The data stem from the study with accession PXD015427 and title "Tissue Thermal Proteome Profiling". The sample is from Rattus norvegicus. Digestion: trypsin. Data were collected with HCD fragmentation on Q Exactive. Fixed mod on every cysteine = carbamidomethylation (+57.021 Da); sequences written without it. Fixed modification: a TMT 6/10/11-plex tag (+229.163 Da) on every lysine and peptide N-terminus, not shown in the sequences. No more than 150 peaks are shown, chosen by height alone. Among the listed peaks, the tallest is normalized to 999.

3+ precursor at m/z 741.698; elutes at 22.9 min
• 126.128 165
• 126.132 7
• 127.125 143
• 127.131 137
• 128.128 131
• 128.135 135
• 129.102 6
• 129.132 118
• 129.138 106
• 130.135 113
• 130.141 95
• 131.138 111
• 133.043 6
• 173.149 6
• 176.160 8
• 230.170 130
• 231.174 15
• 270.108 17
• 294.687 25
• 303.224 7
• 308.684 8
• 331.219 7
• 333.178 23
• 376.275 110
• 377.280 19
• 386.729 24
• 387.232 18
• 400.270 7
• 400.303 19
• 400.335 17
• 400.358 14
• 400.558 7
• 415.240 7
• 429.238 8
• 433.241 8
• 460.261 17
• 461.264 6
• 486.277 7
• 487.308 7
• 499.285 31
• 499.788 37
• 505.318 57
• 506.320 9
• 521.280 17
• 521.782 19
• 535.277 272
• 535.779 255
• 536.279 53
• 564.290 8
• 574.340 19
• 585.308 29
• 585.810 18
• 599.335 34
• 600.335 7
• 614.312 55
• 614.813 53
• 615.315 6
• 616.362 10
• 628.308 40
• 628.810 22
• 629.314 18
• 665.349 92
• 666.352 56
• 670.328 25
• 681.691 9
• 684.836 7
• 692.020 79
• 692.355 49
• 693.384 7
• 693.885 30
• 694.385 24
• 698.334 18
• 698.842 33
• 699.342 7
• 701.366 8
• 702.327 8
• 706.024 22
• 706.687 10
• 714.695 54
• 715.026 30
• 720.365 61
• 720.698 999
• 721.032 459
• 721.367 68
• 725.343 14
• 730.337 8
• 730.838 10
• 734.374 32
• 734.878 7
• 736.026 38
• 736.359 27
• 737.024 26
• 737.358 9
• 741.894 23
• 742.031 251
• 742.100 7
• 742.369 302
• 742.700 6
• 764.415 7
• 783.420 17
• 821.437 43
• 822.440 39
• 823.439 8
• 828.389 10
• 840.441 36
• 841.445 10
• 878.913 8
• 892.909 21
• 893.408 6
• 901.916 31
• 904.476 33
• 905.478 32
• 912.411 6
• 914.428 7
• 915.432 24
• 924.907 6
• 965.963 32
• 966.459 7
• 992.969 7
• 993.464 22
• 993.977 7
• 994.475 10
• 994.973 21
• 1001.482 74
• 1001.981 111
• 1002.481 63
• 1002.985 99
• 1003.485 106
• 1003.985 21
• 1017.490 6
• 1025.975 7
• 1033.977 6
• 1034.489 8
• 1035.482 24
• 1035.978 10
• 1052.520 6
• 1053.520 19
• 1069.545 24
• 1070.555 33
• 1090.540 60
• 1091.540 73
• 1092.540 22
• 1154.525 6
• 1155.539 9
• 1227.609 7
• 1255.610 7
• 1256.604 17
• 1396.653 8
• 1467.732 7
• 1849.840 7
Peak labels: reporter ion = 126.128; reporter ion = 126.132; reporter ion = 127.125; reporter ion = 127.131; reporter ion = 128.128; reporter ion = 128.135; reporter ion = 129.132; reporter ion = 129.138; reporter ion = 130.135; reporter ion = 130.141; reporter ion = 131.138; immonium C(cam) = 133.043; tag ion = 230.170; tag ion isotope = 231.174; int. GPD = 270.108; a1+ = 303.224; b3++ = 308.684; b1+ = 331.219; y3++ = 333.178; y1+ = 376.275; y1+ isotope = 377.280; b6++ = 429.238; b2+ = 460.261; b2+ isotope = 461.264; y2-H2O+ = 487.308; y2+ = 505.318; y2+ isotope = 506.320; b8++ = 535.277; b8++ isotope = 535.779; b8++ 2nd isotope = 536.279; b3-NH3+ = 599.335; b3-NH3+ isotope = 600.335; b3+ = 616.362; b10++ = 628.308; b10++ isotope = 628.810; b10++ 2nd isotope = 629.314; y3+ = 665.349; y3+ isotope = 666.352; precursor-CH4SO+++ = 720.365; b12++ = 730.337; b12++ isotope = 730.838; precursor-NH3+++ = 736.026; precursor-NH3+++ isotope = 736.359; y4+ = 764.415; b5-NH3+ = 783.420; y5+ = 821.437; y5+ isotope = 822.440; y5+ 2nd isotope = 823.439; b6-NH3+ = 840.441; b6-NH3+ isotope = 841.445; y6-CH4SO+ = 904.476; y6-CH4SO+ isotope = 905.478; b8-NH3+ = 1052.520; b8+ = 1069.545; y8-CH4SO+ = 1090.540; y8-CH4SO+ isotope = 1091.540; y8-CH4SO+ 2nd isotope = 1092.540; a10+ = 1227.609; b10+ = 1255.610
First choice: TERPSGPDGEM(ox)GVCEK
Probability: 0.99
Calculated monoisotopic mass: 2222.0713 Da
Explained intensity: 44%
Cleavages seen: 11 of 15
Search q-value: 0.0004
Precursor neutral mass: 2222.072 Da
Stretches of unproven order: P4-G6, P7-D8, G9-E10